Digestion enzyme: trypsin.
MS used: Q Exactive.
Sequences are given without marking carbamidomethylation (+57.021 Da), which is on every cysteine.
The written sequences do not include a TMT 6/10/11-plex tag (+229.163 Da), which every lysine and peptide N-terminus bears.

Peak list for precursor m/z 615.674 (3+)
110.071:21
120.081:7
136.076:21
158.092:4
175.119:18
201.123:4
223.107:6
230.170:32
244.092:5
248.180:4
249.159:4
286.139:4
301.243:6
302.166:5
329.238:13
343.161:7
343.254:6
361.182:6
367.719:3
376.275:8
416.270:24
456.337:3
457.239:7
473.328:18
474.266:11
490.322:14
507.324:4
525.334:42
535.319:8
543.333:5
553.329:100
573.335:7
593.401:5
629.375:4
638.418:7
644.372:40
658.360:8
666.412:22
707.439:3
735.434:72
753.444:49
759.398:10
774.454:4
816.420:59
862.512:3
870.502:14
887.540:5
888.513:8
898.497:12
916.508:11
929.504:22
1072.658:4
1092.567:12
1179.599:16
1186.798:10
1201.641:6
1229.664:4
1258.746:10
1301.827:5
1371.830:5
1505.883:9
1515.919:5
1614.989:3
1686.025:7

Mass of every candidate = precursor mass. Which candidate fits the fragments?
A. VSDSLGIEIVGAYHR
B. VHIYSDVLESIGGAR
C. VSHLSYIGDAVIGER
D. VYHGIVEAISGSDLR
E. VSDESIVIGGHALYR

Candidate C. The b and y ion matches total 3 for A, 2 for B, 17 for C, 2 for D and 3 for E.

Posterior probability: 0.99
Peaks accounted for: b(3) at 553.329, b(5)-H2O at 735.434, y(8) at 816.420, b(5) at 753.444, a(3) at 525.334, y(6) at 644.372, intact tag at 230.170, b(2) at 416.270, y(9) at 929.504, b(4) at 666.412, immonium H at 110.071, immonium Y at 136.076, y(1) at 175.119, y(11) at 1179.599, b(1) at 329.238, b(6)-H2O at 898.497, y(10) at 1092.567, b(6) at 916.508, y(4) at 474.266, y(7) at 759.398, b(3)-H2O at 535.319, a(6) at 888.513, y(5) at 573.335, internal-GDAV at 343.161, y(4)-NH3 at 457.239, a(4) at 638.418, b(9) at 1201.641, y(3) at 361.182, a(1) at 301.243, internal-GDA at 244.092, internal-LS at 201.123, internal-IGD at 286.139, y(1)-NH3 at 158.092